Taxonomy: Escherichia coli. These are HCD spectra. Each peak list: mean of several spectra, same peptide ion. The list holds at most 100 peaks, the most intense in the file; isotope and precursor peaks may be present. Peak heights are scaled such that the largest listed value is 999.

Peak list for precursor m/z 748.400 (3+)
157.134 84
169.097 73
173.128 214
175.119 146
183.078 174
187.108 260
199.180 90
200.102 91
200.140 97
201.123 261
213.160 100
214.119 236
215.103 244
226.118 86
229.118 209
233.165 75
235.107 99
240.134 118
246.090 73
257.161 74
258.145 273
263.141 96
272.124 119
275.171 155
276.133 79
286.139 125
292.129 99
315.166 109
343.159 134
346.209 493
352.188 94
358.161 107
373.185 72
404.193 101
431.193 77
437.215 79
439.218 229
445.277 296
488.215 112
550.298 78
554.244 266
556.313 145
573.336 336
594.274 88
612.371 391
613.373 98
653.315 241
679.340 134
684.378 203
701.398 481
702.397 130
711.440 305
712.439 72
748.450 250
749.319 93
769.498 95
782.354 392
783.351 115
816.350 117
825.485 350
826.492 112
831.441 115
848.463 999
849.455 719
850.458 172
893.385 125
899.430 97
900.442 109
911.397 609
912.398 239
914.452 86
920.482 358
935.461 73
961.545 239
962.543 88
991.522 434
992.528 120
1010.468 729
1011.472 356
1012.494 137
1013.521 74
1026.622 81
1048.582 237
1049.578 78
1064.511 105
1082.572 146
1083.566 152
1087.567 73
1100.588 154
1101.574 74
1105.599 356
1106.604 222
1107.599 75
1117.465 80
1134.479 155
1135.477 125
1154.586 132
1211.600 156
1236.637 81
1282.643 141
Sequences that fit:
1. Q(pyro)AADKIAIVNMGSLFQQVAQK, probability 99%
Modifications: cyclisation to pyroglutamate on Q1; Elemental formula: C99H163N27O30S; Explained intensity: 34%; Backbone bonds with an ion: 11 of 20; Protein: Chaperone protein Skp (skp, P0AEU7); Protein positions: 19-39; Species: Escherichia coli; Order taken from the database: Q1-A2, A3-N10, Q20-K21
Marked peaks: 848.463 y(7)+, 849.455 y(7)+ isotope, 346.209 y(3)+, 701.398 y(6)+, 1105.599 y(10)+, 573.336 y(5)+, 445.277 y(4)+, 258.145 y(2)-NH3+, 961.545 y(8)+, 1048.582 y(9)+, 1106.604 y(10)+ isotope, 183.078 b(2)+, 850.458 y(7)+ 2nd isotope, 275.171 y(2)+, 556.313 y(5)-NH3+, 1282.643 b(13)+, 702.397 y(6)+ isotope, 831.441 y(7)-NH3+, 315.166 internal-ADK, 404.193 internal-FQQ, 962.543 y(8)+ isotope, 226.118 a(3)+, 1236.637 y(11)+, 1049.578 y(9)+ isotope, 1107.599 y(10)+ 2nd isotope, 257.161 y(2)-H2O+